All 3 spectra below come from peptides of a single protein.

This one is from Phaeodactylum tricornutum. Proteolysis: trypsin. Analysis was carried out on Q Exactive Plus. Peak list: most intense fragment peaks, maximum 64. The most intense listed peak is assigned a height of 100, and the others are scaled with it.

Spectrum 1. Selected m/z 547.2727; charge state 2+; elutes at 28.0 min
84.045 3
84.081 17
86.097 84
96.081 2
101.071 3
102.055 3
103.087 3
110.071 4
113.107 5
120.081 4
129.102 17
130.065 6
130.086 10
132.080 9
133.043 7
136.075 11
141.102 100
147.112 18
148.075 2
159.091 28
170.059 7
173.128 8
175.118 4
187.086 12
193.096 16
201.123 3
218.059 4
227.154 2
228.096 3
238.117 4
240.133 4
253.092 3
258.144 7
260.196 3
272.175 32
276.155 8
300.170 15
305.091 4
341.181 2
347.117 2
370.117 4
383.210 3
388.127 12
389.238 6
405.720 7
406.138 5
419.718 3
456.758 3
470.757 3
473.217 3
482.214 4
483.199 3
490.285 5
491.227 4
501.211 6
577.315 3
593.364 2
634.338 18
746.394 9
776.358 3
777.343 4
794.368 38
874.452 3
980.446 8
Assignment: IWC[+57.0215]GSTIEK [99%]
Identified fragments: Imm-L/I at 86.097 | y(7)+ at 794.368 | a(2)+ at 272.175 | Imm-W at 159.091 | y(6)+ at 634.338 | y(1)+ at 147.112 | Imm-K-NH3 at 84.081 | y(1)-H2O+ at 129.102 | b(2)+ at 300.170 | y(1)-NH3+ at 130.086 | y(8)+ at 980.446 | y(2)+ at 276.155 | y(2)-H2O+ at 258.144 | Imm-C(cam) at 133.043 | y(3)+ at 389.238 | y(4)+ at 490.285 | int C[+57.0215]GST at 406.138 | y(8)-NH3++ at 482.214 | int C[+57.0215]GS at 305.091 | y(7)-NH3+ at 777.343 | int C[+57.0215]G at 218.059 | Imm-E-H2O at 84.045 | y(5)+ at 577.315 | Imm-E at 102.055 | y(7)-H2O+ at 776.358 | int WC[+57.0215] at 347.117

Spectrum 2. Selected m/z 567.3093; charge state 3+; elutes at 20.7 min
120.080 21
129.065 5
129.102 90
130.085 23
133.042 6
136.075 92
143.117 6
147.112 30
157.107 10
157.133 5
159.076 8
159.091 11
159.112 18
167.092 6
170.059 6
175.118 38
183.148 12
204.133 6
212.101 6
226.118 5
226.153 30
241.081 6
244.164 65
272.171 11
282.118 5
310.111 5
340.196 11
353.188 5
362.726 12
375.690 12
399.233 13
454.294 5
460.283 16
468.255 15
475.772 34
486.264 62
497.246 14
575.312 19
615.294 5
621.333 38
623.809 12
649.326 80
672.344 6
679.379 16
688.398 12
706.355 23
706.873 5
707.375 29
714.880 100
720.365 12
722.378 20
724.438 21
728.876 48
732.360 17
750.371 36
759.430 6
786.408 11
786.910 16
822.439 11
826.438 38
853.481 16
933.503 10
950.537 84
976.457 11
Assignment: RLESYTPENRPLPK [99%]
Identified fragments: Imm-Y at 136.075 | y(1)-H2O+ at 129.102 | y(8)+ at 950.537 | b(5)+ at 649.326 | y(2)+ at 244.164 | b(4)+ at 486.264 | b(12)++ at 728.876 | a(5)+ at 621.333 | b(6)+ at 750.371 | y(8)++ at 475.772 | y(1)+ at 147.112 | y(2)-H2O+ at 226.153 | int PENRPL at 707.375 | y(1)-NH3+ at 130.085 | y(6)+ at 724.438 | a(6)+ at 722.378 | b(6)-H2O+ at 732.360 | y(7)+ at 853.481 | b(4)-H2O+ at 468.255 | int PENR at 497.246 | b(3)+ at 399.233 | b(12)-NH3++ at 720.365 | b(6)++ at 375.690 | y(6)++ at 362.726 | b(10)++ at 623.809 | b(8)+ at 976.457 | y(8)-NH3+ at 933.503 | y(4)+ at 454.294 | b(10)-NH3++ at 615.294

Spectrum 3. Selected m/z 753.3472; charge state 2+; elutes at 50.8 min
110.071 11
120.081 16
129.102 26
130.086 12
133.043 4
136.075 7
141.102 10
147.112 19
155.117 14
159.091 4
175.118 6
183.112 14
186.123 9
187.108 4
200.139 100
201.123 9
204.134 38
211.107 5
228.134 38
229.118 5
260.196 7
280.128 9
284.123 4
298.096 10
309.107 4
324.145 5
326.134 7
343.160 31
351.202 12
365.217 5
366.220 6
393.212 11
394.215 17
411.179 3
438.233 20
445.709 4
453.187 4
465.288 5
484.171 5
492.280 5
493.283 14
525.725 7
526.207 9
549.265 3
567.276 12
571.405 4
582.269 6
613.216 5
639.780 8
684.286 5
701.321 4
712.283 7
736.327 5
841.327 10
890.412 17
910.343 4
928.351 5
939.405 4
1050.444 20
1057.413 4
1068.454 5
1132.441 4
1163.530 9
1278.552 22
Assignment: NIDIC[+57.0215]HWESFGK [99%]
Identified fragments: a(2)+ at 200.139 | y(2)+ at 204.134 | b(2)+ at 228.134 | b(3)+ at 343.160 | y(1)-H2O+ at 129.102 | y(10)+ at 1278.552 | y(8)+ at 1050.444 | y(4)+ at 438.233 | y(1)+ at 147.112 | y(7)+ at 890.412 | Imm-F at 120.081 | y(3)+ at 351.202 | y(5)+ at 567.276 | y(1)-NH3+ at 130.086 | Imm-H at 110.071 | int C[+57.0215]H at 298.096 | y(2)-H2O+ at 186.123 | int ID-CO at 201.123 | y(9)+ at 1163.530 | int DIC[+57.0215]H at 526.207 | y(10)++ at 639.780 | b(3)-NH3+ at 326.134 | y(8)++ at 525.725 | y(9)++ at 582.269 | int ID at 229.118 | int C[+57.0215]HWE at 613.216 | int C[+57.0215]HW at 484.171 | int HW at 324.145 | b(2)-NH3+ at 211.107 | y(6)-NH3+ at 736.327 | b(8)+ at 1068.454 | b(7)+ at 939.405 | Imm-W at 159.091 | Imm-C(cam) at 133.043 | int HWE at 453.187 | y(7)++ at 445.709 | y(2)-NH3+ at 187.108 | y(5)-H2O+ at 549.265 | int IC[+57.0215]H at 411.179

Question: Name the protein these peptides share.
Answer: phosphoserine transaminase (PTTT1_LOCUS269, A0A8J9WZU8).

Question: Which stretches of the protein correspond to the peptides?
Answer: NIDICHWESFGK (82-93), RLESYTPENRPLPK (208-221), IWCGSTIEK (344-352).

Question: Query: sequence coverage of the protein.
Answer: Coverage 9% (35/372 residues).